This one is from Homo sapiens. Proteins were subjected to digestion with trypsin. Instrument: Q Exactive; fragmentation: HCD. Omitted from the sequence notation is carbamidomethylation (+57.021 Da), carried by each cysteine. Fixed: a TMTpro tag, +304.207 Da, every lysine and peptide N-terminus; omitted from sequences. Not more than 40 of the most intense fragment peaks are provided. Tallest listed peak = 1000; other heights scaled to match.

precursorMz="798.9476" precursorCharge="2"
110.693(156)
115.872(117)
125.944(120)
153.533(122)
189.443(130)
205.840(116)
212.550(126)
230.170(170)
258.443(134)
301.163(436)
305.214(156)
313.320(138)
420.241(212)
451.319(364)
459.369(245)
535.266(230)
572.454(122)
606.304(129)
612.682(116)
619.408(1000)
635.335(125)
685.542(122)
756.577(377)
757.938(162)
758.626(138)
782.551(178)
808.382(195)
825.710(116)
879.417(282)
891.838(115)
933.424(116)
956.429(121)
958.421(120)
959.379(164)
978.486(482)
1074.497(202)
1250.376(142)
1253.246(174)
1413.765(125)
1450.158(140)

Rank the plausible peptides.
DDAMAAVPAK, probability 99%

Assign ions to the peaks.
305.214,whole tag
420.241,b1
451.319,y1
535.266,b2
606.304,b3
619.408,y3
808.382,b5
879.417,b6
978.486,b7

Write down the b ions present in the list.
b1, b2, b3, b5, b6 and b7.

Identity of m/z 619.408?
Ion y3 is the peak at m/z 619.408: the last 3 residues (PAK), charge 1+.

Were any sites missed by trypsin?
Missed cleavages: none.

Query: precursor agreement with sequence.
Calculation gives m/z 798.9492, hence an error of -2.0 ppm.